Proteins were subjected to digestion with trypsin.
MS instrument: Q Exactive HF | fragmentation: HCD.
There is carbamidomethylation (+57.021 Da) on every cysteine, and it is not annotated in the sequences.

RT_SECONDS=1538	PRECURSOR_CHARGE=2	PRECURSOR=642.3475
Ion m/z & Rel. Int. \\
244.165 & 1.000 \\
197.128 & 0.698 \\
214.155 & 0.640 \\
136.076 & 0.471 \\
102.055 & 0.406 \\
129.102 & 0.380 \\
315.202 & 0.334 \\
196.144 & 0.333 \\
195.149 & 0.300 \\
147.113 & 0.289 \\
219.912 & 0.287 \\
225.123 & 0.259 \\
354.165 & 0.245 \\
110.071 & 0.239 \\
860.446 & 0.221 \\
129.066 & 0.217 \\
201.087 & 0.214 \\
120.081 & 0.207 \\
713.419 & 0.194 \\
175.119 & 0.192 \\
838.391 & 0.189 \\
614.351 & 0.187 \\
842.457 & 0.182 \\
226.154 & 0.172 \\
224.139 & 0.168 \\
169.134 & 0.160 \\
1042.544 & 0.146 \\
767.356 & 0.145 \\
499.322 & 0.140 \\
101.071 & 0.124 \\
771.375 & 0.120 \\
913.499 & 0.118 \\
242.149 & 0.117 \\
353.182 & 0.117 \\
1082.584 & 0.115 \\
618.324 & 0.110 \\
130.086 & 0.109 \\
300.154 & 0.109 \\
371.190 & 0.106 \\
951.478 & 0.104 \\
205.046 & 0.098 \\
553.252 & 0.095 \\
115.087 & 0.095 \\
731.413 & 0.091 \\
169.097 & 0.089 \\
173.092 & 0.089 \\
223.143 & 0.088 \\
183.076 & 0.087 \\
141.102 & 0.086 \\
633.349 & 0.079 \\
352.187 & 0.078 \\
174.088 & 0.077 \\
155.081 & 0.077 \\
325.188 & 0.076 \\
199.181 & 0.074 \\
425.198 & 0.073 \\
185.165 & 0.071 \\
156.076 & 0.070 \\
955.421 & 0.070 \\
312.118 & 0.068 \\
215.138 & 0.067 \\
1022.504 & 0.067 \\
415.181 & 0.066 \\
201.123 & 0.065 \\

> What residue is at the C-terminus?
Lysine (K)

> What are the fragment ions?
{"147.11": "y1", "244.17": "y2", "315.20": "y3", "499.32": "y5", "614.35": "y6", "713.42": "y7", "842.46": "y8", "913.50": "y9", "1042.54": "y10", "242.15": "b2", "371.19": "b3", "129.10": "y1-H2O", "130.09": "y1-NH3", "226.15": "y2-H2O", "224.14": "b2-H2O", "225.12": "b2-NH3", "353.18": "b3-H2O", "354.17": "b3-NH3", "425.20": "b4-NH3", "767.36": "b7-H2O", "838.39": "b8-H2O", "951.48": "b9-H2O", "1022.50": "b10-H2O", "101.07": "a1", "214.16": "a2", "141.10": "internal AP-CO", "169.10": "internal AP", "173.09": "internal EA-CO", "183.08": "internal EA-H2O", "201.09": "internal EA", "300.15": "internal AEV", "415.18": "internal AEVD", "102.06": "immonium E"}

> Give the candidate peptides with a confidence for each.
QIEAEVDALAPK (0.99)

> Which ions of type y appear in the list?
y1, y2, y3, y5, y6, y7, y8, y9 and y10.